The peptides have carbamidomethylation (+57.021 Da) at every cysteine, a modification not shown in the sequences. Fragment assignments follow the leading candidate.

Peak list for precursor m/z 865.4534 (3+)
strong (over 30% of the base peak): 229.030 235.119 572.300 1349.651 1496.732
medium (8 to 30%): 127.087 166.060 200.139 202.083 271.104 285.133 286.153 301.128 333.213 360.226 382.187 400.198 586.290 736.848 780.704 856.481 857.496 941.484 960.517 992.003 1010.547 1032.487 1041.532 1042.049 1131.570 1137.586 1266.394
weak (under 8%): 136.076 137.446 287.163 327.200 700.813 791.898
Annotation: 382.19 = b3-H2O, 400.20 = b3, 992.00 = y19^2, 856.48 = y8, 1032.49 = b19^2, 286.15 = b2, 1131.57 = b21^2, 1041.53 = y20^2, 941.48 = y18^2, 333.21 = y3
Peptide call: VWNLVTGQEIM[+15.9949]SLGGHPNNVVSVK
How sure: fairly confident, 90%
Modified residues: oxidation on M11
Calculated mass: 2593.3323 Da
Precursor mass error: +2.4 ppm
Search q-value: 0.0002
Organism: Homo sapiens

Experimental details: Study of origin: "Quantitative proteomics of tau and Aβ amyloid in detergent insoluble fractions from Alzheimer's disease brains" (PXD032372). Origin (species): Homo sapiens. Recorded for this sample: material: frontal cortex; clinical group: Alzheimer's disease. The sample was digested using trypsin. Fragmentation by HCD; spectra measured on Orbitrap Eclipse.